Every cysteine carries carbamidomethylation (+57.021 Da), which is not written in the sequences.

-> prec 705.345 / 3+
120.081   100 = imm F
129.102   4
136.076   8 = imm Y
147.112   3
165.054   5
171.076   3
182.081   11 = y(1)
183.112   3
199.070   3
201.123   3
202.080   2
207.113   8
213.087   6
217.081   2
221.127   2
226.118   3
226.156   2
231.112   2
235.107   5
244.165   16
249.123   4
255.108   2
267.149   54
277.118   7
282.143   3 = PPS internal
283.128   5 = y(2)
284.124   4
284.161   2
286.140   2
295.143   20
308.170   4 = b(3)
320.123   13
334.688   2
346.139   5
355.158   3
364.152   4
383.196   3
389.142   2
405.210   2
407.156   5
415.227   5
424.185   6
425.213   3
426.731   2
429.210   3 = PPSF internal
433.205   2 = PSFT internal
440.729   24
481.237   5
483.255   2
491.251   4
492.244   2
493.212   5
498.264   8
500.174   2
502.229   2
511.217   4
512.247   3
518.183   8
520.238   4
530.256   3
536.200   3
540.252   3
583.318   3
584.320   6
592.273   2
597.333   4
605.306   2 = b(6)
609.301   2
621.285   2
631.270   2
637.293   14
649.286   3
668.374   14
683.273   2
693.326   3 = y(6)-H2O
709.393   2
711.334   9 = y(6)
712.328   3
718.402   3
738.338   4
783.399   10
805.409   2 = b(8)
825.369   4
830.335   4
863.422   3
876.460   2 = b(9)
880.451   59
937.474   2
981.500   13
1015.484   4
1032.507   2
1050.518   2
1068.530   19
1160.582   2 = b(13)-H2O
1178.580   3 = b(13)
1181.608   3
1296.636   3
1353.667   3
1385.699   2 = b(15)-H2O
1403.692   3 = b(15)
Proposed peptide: LGHPEALSAGTGSPQPPSFTY
Estimated confidence: 90%
PTMs: none; Elemental formula: C95H140N24O31; Calculated mass: 2113.0116 Da; Bonds covered: 8 of 20; From protein: Zyxin (ZYX, Q15942); Protein positions: 296-316; Precursor neutral mass: 2113.013 Da

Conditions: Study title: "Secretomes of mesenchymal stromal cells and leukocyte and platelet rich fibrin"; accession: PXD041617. Organism of origin: Homo sapiens. The sample: material: L-PRF conditioned medium; extract: conditioned medium, 3 kDa ultrafiltration. Enzyme used for proteolysis: trypsin. MS instrument: LTQ Orbitrap Elite | fragmentation: HCD.